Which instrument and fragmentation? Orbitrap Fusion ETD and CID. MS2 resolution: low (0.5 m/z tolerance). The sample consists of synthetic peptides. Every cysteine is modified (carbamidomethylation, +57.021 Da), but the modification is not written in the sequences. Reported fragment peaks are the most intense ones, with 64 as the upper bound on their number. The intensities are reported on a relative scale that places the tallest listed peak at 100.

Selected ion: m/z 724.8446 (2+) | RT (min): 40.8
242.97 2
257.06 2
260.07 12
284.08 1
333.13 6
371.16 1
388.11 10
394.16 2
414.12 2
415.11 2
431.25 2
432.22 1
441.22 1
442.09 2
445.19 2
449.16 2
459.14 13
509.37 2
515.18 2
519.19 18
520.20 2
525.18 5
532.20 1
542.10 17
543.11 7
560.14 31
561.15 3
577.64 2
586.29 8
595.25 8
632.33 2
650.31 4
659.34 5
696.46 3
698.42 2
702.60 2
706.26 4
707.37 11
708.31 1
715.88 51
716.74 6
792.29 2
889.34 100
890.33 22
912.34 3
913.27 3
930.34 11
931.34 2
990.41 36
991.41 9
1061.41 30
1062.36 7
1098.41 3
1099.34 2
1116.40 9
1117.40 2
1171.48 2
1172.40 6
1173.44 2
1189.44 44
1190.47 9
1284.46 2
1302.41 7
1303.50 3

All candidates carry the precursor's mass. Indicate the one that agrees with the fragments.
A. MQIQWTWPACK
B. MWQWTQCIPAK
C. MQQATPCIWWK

Best fit: C

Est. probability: 99%
Fragment ions:
242.97 b2-NH3
260.07 b2
333.13 y2
388.11 b3
442.09 b4-NH3
445.19 y6++
459.14 b4
519.19 y3
520.20 y3 isotope
542.10 b5-H2O
560.14 b5
561.15 b5 isotope
586.29 y9-H2O++
595.25 y9++
632.33 y4
650.31 y10-H2O++
659.34 y10++
715.88 prec-H2O++
889.34 y6
890.33 y6 isotope
912.34 b8-H2O
930.34 b8
931.34 b8 isotope
990.41 y7
991.41 y7 isotope
1061.41 y8
1062.36 y8 isotope
1098.41 b9-H2O
1116.40 b9
1117.40 b9 isotope
1171.48 y9-H2O
1172.40 y9-NH3
1173.44 y9-NH3 isotope
1189.44 y9
1190.47 y9 isotope
1284.46 b10-H2O
1302.41 b10
1303.50 b10 isotope